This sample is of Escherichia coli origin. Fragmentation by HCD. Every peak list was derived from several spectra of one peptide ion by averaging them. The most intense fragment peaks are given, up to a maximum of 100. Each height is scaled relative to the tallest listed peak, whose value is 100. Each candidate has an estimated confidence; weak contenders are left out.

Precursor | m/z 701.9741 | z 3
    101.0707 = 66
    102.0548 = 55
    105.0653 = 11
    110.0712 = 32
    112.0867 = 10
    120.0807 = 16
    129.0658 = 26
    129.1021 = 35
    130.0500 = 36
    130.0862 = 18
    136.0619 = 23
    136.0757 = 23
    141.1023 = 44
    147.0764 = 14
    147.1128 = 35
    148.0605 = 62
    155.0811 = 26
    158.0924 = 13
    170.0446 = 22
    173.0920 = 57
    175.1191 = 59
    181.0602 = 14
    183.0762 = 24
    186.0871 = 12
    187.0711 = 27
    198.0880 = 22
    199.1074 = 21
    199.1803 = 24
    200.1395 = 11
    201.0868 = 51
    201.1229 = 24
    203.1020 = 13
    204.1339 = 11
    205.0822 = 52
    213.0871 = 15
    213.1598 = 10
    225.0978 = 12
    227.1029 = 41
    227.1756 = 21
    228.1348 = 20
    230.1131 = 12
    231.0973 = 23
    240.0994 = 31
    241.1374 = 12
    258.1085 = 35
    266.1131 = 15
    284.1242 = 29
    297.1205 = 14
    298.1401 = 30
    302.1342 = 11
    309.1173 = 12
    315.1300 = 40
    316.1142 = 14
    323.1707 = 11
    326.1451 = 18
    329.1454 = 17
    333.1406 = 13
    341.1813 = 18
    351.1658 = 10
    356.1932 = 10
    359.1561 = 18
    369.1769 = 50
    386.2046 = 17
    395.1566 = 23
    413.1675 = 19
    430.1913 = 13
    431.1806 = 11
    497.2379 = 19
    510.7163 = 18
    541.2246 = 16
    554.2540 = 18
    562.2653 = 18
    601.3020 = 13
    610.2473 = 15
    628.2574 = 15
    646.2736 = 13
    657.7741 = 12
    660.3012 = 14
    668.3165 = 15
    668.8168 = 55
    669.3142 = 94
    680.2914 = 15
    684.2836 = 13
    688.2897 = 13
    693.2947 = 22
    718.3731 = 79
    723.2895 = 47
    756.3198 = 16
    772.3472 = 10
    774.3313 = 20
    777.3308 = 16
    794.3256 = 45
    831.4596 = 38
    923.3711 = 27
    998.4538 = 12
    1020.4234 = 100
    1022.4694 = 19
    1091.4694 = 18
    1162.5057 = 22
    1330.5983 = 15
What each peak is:
* 148.0605 = y1 +E
* 205.0822 = y2 +G
* 333.1406 = y3 +Q
* 772.3472 = y8
* 923.3711 = y9 +E(+21.98)
* 1020.4234 = y10 +P
* 1091.4694 = y11 +A
* 1162.5057 = y12 +A
* 1330.5983 = y14 +PA
* 201.0868 = b2 +EA
* 302.1342 = b3 +T
* 431.1806 = b4 +E
* 646.2736 = b6 +QS
* 774.3313 = b7 +Q
* 130.0500 = y1-H2O
* 187.0711 = y2-H2O
* 315.1300 = y3-H2O
* 316.1142 = y3-NH3
* 684.2836 = y7-NH3
* 183.0762 = b2-H2O
* 284.1242 = b3-H2O
* 413.1675 = b4-H2O
* 541.2246 = b5-H2O
* 628.2574 = b6-H2O
* 756.3198 = b7-H2O
* 102.0548 = a1
* 173.0920 = a2
* 329.1454 = int(AEQ)
* 359.1561 = int(TEQ)
* 369.1769 = int(PAAE)
* 430.1913 = int(ATEQ)
* 497.2379 = int(PAAEQ)
* 554.2540 = int(PAAEQG)
* 101.0707 = imm Q
Interpretation: EATEQSQPAAAPEAPAAEQGE with a sodium ion in place of a proton (+21.982 Da); the site is not settled
Confidence in the match: 0.99
Taxon: Escherichia coli